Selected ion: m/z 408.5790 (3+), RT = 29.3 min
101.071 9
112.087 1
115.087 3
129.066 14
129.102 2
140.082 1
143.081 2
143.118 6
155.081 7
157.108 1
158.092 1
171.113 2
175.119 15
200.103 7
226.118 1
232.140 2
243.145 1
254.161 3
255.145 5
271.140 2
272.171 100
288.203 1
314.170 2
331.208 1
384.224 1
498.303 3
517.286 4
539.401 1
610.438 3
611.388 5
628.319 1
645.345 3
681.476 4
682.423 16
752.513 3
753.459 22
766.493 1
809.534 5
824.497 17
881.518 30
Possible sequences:
#1 AGAAAILIRDPR, probability 0.90
Theoretical neutral mass: 1222.7146 Da
Bonds covered: 5 of 11
Protein: Iron-sulfur cluster assembly factor IBA57, mitochondrial (IBA57, Q5T440)
Protein positions: 179-190
Species: Homo sapiens
Order not fixed by the main ion series: A1-G2, A5-D10
Fragment matches:
175.12  y1
272.17  y2
129.07  b2
200.10  b3
271.14  b4
157.11  y1-H2O
158.09  y1-NH3
254.16  y2-H2O
255.15  y2-NH3
101.07  a2
243.15  a4
115.09  internal-AA-CO
143.08  internal-AA
498.30  internal-LIRD
112.09  immonium R-NH3

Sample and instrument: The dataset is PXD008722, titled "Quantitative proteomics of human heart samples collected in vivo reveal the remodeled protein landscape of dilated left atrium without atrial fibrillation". Sampled organism(s): Homo sapiens. The sample: material: right atrium biopsy; clinical group: mitral valve regurgitation; fraction: 10. The peptides come from proteins digested with trypsin. The fragmentation method was HCD, and the measurements were made on Q Exactive.